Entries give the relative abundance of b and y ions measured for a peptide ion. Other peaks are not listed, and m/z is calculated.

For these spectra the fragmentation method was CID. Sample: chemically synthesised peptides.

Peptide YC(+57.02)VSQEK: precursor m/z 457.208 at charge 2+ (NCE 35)
147.11[1.6] y(1)+; 246.13[0.1] y(4)++; 276.16[5.9] y(2)+; 295.66[0.3] y(5)++; 324.10[43.8] b(2)+; 375.68[9.8] y(6)++
404.21[4.5] y(3)+; 423.17[13.1] b(3)+; 491.25[51.8] y(4)+; 510.20[1.1] b(4)+; 590.31[100.0] y(5)+; 638.26[3.8] b(5)+
750.35[15.7] y(6)+; 767.30[2.8] b(6)+

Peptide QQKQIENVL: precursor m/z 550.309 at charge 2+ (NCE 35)
231.17[4.8] y(2)+; 257.12[2.8] b(2)+; 257.14[2.8] b(4)++; 345.21[5.6] y(3)+; 378.21[0.7] b(6)++; 385.22[0.9] b(3)+
422.25[0.2] y(7)++; 435.23[8.2] b(7)++; 474.26[8.9] y(4)+; 484.76[100.0] b(8)++; 486.28[1.3] y(8)++; 513.28[2.7] b(4)+
587.34[2.8] y(5)+; 626.36[5.0] b(5)+; 715.40[1.6] y(6)+; 755.40[7.3] b(6)+; 843.49[7.9] y(7)+; 869.45[3.8] b(7)+
968.52[0.6] b(8)+; 971.55[0.2] y(8)+

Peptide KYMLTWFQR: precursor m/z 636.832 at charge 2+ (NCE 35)
292.17[10.7] b(2)+; 303.18[5.5] y(2)+; 318.67[0.2] y(4)++; 369.19[0.4] y(5)++; 412.21[1.0] b(6)++; 423.21[9.9] b(3)+
450.25[19.9] y(3)+; 491.25[6.1] y(7)++; 536.29[23.7] b(4)+; 572.78[7.6] y(8)++; 737.37[74.4] y(5)+; 823.42[7.1] b(6)+
850.46[62.1] y(6)+; 970.49[4.6] b(7)+; 981.50[93.9] y(7)+; 1098.54[6.9] b(8)+; 1144.56[100.0] y(8)+

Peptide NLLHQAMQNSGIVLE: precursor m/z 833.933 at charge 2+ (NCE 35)
261.14[7.0] y(2)+; 341.22[1.3] b(3)+; 360.21[10.7] y(3)+; 473.30[1.5] y(4)+; 478.28[2.0] b(4)+; 525.76[1.5] b(9)++
530.32[2.2] y(5)+; 569.28[0.5] b(10)++; 597.79[15.8] b(11)++; 606.34[2.8] b(5)+; 617.35[5.0] y(6)+; 654.33[24.9] b(12)++
663.83[0.6] y(12)++; 677.37[10.2] b(6)+; 703.86[61.4] b(13)++; 720.37[2.1] y(13)++; 731.39[7.7] y(7)+; 760.41[100.0] b(14)++
808.41[15.3] b(7)+; 859.45[6.9] y(8)+; 936.47[17.3] b(8)+; 990.49[5.0] y(9)+; 1050.51[13.9] b(9)+; 1061.53[2.0] y(10)+
1137.55[7.3] b(10)+; 1189.59[1.5] y(11)+; 1194.57[6.2] b(11)+; 1307.65[43.9] b(12)+; 1326.65[1.9] y(12)+; 1406.72[20.1] b(13)+
1439.73[0.6] y(13)+; 1519.80[0.2] b(14)+; 1552.82[0.1] y(14)+